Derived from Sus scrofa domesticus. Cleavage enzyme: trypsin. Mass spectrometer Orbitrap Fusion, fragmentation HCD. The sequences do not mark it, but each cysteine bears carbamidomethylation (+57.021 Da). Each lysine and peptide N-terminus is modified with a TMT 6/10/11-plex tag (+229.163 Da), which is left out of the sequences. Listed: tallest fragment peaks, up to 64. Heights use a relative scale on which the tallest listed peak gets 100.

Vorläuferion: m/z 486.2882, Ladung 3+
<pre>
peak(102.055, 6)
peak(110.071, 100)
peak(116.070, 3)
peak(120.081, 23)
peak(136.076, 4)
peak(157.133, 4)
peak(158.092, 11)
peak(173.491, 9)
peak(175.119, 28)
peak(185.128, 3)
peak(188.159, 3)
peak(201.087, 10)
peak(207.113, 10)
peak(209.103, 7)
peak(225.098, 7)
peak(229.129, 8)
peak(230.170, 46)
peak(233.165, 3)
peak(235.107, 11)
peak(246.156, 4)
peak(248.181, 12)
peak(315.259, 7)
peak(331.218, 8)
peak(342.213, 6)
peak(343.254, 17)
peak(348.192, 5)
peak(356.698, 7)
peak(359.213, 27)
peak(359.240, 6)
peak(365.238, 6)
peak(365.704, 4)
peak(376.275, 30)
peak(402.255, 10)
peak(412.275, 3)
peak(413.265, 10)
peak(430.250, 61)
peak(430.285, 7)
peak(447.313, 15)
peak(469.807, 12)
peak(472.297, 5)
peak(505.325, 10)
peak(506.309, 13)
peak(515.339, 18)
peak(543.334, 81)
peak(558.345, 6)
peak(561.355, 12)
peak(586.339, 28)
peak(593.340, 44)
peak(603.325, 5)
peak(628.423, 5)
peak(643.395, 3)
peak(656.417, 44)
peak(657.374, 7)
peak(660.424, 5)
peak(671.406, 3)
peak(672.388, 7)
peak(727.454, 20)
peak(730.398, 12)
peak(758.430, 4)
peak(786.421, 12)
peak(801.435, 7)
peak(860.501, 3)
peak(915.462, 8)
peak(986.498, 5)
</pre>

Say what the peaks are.
175.119	y1+
246.156	y2+
359.240	y3+
506.309	y4+
593.340	y5+
730.398	y6+
365.704	y6++
801.435	y7+
359.213	b1+
430.250	b2+
543.334	b3+
656.417	b4+
727.454	b5+
158.092	y1-NH3+
229.129	y2-NH3+
342.213	y3-NH3+
356.698	y6-H2O++
331.218	a1+
402.255	a2+
515.339	a3+
628.423	a4+
157.133	AL-CO internal
185.128	AL internal
207.113	SF-CO internal
209.103	AH internal
225.098	HS internal
235.107	SF internal
348.192	SFL internal
102.055	E immonium
110.071	H immonium
120.081	F immonium
230.170	cleaved tag

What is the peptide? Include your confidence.
EALLAHSFLAR
Probability correct: 99%

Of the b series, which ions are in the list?
b1, b2, b3, b4 and b5.

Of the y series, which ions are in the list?
y1, y2, y3, y4, y5, y6 and y7.

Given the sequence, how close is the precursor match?
With a calculated m/z of 486.2873, the error comes to +1.8 ppm.